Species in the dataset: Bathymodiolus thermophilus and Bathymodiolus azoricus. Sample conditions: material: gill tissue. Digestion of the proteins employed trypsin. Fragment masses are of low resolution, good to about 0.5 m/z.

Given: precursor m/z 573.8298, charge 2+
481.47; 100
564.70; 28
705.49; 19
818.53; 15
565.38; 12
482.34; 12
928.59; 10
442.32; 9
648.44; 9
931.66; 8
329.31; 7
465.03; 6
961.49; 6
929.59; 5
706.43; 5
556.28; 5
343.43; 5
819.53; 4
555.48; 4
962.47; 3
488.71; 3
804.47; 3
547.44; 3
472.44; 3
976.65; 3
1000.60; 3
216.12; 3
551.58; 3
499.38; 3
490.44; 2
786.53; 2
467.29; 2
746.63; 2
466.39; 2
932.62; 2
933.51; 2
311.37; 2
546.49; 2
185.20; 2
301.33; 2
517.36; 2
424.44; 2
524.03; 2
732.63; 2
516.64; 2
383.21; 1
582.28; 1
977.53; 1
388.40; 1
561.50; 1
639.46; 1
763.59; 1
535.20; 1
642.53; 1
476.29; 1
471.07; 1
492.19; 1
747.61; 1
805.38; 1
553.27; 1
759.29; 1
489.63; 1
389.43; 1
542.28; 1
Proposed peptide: NTLIGTGFPVK - 0.99
Mods: none
Chemical formula: C53H87N13O15
Calculated mass: 1145.6445 Da
Precursor mass error: +0.5 ppm
Bonds covered: 8 of 10
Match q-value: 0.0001
Measured neutral mass: 1145.645 Da
Interpreted peaks: 343.43 y3 | 490.44 y4 | 547.44 y5 | 648.44 y6 | 705.49 y7 | 818.53 y8 | 931.66 y9 | 216.12 b2 | 329.31 b3 | 442.32 b4 | 499.38 b5 | 804.47 b8 | 1000.60 b10 | 472.44 y4-H2O | 481.47 b5-H2O | 786.53 b8-H2O | 564.70 prec-H2O++ | 706.43 y7 isotope | 805.38 b8 isotope | 819.53 y8 isotope | 932.62 y9 isotope